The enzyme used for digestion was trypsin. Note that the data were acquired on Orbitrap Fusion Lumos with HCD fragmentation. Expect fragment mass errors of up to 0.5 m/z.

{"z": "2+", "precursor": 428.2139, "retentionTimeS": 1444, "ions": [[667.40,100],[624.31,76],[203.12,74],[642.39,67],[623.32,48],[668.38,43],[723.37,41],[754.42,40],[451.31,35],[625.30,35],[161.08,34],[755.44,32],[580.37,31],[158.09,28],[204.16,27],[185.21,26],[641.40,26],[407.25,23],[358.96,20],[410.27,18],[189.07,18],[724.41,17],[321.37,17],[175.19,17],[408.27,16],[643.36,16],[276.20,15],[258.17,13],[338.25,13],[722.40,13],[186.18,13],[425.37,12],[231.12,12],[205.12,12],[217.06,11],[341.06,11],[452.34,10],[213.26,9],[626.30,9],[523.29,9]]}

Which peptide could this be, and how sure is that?
#1 TSSELYR | 0.99

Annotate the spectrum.
m/z 158.09: y1-NH3
m/z 161.08: a2
m/z 175.19: y1
m/z 189.07: b2
m/z 258.17: b3-H2O
m/z 276.20: b3
m/z 338.25: y2
m/z 451.31: y3
m/z 452.34: y3 isotope
m/z 580.37: y4
m/z 667.40: y5
m/z 668.38: y5 isotope
m/z 754.42: y6

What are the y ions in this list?
y1, y2, y3, y4, y5 and y6.

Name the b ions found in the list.
b2 and b3.

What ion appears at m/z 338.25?
The m/z 338.25 peak is y2, meaning the last 2 residues (YR), charge 1+.